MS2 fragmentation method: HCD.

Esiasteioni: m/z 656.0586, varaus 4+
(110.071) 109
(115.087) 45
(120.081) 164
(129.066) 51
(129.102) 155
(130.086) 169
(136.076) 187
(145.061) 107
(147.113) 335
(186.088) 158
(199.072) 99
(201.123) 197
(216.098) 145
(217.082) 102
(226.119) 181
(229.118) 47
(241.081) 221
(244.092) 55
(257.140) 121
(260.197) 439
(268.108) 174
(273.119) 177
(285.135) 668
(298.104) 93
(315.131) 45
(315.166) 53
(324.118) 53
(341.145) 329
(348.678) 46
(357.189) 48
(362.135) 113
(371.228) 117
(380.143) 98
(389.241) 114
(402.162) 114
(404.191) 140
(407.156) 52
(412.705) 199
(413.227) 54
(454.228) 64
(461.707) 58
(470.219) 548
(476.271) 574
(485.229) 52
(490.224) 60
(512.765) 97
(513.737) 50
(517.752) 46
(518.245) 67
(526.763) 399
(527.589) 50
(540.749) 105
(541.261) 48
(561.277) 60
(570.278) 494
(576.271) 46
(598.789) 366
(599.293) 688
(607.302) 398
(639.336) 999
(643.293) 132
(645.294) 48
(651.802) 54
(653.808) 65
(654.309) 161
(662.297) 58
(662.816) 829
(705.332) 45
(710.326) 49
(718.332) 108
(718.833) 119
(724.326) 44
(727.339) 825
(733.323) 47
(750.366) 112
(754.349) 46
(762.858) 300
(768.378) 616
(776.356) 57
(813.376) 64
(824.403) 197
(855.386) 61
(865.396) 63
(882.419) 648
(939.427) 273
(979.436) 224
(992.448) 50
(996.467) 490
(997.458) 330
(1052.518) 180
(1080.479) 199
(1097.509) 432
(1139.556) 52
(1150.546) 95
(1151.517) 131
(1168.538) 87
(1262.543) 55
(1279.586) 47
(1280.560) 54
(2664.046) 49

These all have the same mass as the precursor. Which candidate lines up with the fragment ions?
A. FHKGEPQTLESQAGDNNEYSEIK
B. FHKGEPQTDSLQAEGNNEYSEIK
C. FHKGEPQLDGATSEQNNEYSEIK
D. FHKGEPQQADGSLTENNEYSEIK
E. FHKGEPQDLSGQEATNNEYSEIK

Option E: FHKGEPQDLSGQEATNNEYSEIK. A count of matched b and y ions gives 15 for A, 15 for B, 17 for C, 15 for D and 28 for E.

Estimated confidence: 99%
What each peak is: 147.113 (y1), 260.197 (y2), 389.241 (y3), 476.271 (y4), 639.336 (y5), 768.378 (y6), 882.419 (y7), 996.467 (y8), 1097.509 (y9), 1168.538 (y10), 285.135 (b2), 413.227 (b3), 599.293 (b5), 348.678 (b6^2+), 824.403 (b7), 412.705 (b7^2+), 939.427 (b8), 470.219 (b8^2+), 1052.518 (b9), 526.763 (b9^2+), 1139.556 (b10), 570.278 (b10^2+), 598.789 (b11^2+), 662.816 (b12^2+), 727.339 (b13^2+), 485.229 (b13^3+), 762.858 (b14^2+), 813.376 (b15^2+), 129.102 (y1-H2O), 130.086 (y1-NH3), 371.228 (y3-H2O), 750.366 (y6-H2O), 865.396 (y7-NH3), 979.436 (y8-NH3), 490.224 (y8-NH3^2+), 1080.479 (y9-NH3), 540.749 (y9-NH3^2+), 1150.546 (y10-H2O), 1151.517 (y10-NH3), 576.271 (y10-NH3^2+), 1279.586 (y11-H2O), 1280.560 (y11-NH3), 733.323 (y13-NH3^2+), 776.356 (y14-H2O^2+), 404.191 (b7-NH3^2+), 461.707 (b8-NH3^2+), 517.752 (b9-H2O^2+), 518.245 (b9-NH3^2+), 561.277 (b10-H2O^2+), 653.808 (b12-H2O^2+), 654.309 (b12-NH3^2+), 718.332 (b13-H2O^2+), 718.833 (b13-NH3^2+), 754.349 (b14-NH3^2+), 257.140 (a2), 651.802 (precursor-NH3^4+), 145.061 (int. SG), 186.088 (int. GQ), 199.072 (int. SE-H2O), 201.123 (int. LS), 216.098 (int. TN), 217.082 (int. SE), 226.119 (int. PQ), 229.118 (int. DL), 244.092 (int. QD), 273.119 (int. SGQ), 315.131 (int. GQE), 315.166 (int. KGE), 341.145 (int. PQD), 362.135 (int. EYS-H2O), 380.143 (int. EYS), 402.162 (int. SGQE), 407.156 (int. NEY), 454.228 (int. PQDL), 541.261 (int. PQDLS), 110.071 (imm H), 120.081 (imm F), 136.076 (imm Y)